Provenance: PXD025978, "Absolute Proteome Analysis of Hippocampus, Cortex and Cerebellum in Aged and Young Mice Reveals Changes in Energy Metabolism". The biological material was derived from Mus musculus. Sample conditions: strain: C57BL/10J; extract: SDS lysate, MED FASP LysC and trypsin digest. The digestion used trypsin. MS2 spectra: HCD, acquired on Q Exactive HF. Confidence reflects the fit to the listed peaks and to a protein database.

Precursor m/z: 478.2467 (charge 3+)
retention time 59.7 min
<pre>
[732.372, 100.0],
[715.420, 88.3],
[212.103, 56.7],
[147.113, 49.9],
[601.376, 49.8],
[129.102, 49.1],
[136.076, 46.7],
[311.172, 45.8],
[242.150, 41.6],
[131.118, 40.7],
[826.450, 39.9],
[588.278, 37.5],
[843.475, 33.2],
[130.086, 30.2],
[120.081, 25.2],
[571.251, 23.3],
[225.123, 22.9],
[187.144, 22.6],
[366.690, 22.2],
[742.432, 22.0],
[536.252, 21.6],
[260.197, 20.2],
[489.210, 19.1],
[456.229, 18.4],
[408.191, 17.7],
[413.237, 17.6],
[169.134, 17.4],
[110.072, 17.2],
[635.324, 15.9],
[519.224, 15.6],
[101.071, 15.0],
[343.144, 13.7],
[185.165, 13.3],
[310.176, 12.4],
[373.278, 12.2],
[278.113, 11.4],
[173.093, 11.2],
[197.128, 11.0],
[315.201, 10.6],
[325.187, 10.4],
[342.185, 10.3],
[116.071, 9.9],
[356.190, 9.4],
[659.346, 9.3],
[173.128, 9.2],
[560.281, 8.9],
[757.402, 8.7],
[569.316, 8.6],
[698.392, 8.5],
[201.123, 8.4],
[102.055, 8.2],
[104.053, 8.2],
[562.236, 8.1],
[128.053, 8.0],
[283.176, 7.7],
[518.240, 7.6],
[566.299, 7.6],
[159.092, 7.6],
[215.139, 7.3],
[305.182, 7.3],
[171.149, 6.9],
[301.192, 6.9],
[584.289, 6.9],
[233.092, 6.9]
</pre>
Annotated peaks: imm Q at 101.071, y1-H2O at 129.102, y1-NH3 at 130.086, imm Y at 136.076, y1 at 147.113, b2 at 278.113, y3 at 305.182, PNV internal at 311.172, PVQ internal at 325.187, y7²⁺ at 366.690, y4 at 408.191, b4 at 489.210, y5-H2O at 518.240, y5-NH3 at 519.224, y5 at 536.252, a5 at 560.281, b5-NH3 at 571.251, b5 at 588.278, y6 at 635.324, y7 at 732.372
Proposed peptide: YNPNVLPVQCTGK
P(correct): 99%
Mods: none; Formula: C63H101N17O19S; Mass error: +0.2 ppm; Cleavages seen: 9 of 12; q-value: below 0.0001; Taxon: Mus musculus; Precursor neutral mass: 1431.718 Da; Order taken from the database: Y1-N2, P3-N4, T11-G12
Probable co-eluting peptide: IQNPMILK (2+, m/z 478.78): b2 at 242.150, y2 at 260.197, b3 at 356.190, y3 at 373.278, b5 at 584.289, y5 at 601.376, y6 at 715.420, y7 at 843.475